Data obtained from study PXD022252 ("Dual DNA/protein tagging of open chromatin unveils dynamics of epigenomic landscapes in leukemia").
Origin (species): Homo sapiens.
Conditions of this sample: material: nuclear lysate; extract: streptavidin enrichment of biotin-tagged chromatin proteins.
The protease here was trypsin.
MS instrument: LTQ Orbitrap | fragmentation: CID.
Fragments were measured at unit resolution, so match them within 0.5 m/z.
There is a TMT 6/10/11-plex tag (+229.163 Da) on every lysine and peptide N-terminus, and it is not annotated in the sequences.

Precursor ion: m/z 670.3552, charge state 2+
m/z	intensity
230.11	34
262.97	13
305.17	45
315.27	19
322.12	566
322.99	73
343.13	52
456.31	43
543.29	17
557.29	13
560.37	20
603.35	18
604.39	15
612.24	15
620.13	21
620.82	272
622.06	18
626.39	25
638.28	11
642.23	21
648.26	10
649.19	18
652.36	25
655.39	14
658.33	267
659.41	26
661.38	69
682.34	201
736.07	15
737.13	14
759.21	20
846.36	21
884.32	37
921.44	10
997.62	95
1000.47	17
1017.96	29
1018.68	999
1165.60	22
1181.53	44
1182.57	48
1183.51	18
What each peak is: 1018.68 b8+ | 322.12 y2+ | 658.33 b4+ | 682.34 y6+ | 997.62 y9+ | 661.38 precursor-H2O++ | 343.13 b1+ | 305.17 y2-NH3+ | 456.31 b2+ | 884.32 y8+ | 659.41 b4+ isotope | 1165.60 b9+ | 846.36 b6+ | 759.21 b5+
Candidates:
- IISDTSGDFR, probability 0.99
Chemical formula: C55[13C]4H95N14[15N]O20 | Monoisotopic mass: 1338.6982 Da | Precursor mass error: -1.8 ppm | Explained intensity: 74% | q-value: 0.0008 | Precursor neutral mass: 1338.696 Da | Termini: one end was not made by the enzyme